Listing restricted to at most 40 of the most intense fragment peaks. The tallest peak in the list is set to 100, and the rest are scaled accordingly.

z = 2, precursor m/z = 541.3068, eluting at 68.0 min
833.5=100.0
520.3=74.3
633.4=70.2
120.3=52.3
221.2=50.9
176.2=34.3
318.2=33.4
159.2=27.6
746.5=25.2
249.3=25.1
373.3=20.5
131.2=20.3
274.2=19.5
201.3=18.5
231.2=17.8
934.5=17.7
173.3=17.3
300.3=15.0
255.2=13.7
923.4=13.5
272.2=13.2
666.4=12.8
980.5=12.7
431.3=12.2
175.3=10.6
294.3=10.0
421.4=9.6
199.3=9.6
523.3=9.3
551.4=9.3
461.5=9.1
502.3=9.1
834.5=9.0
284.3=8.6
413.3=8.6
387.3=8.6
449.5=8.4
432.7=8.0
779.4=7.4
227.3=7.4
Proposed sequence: FTSLIFTPR
Match confidence: secure
Modifications: none | Calculated monoisotopic mass: 1080.5968 Da | Mass error: +2.1 ppm | Share of listed intensity explained: 58% | Bonds covered: 8 of 8 | Precursor neutral mass: 1080.599 Da
Interpreted peaks: 175.3 y1; 221.2 a2; 231.2 b2-18; 249.3 b2; 255.2 y2-17; 272.2 y2; 318.2 b3-18; 373.3 y3; 431.3 b4-18; 502.3 y4-18; 520.3 y4; 633.4 y5; 746.5 y6; 833.5 y7; 834.5 y7 isotope; 934.5 y8

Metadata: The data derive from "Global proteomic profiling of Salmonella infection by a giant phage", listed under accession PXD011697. The biological source of the sample is Salmonella phage SPN3US. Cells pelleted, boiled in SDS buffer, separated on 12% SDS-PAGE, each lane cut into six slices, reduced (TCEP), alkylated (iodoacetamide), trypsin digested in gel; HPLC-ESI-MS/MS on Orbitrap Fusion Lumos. The peptides come from proteins digested with trypsin. Recorded on Orbitrap Fusion Lumos. Expect fragment mass errors of up to 0.5 m/z.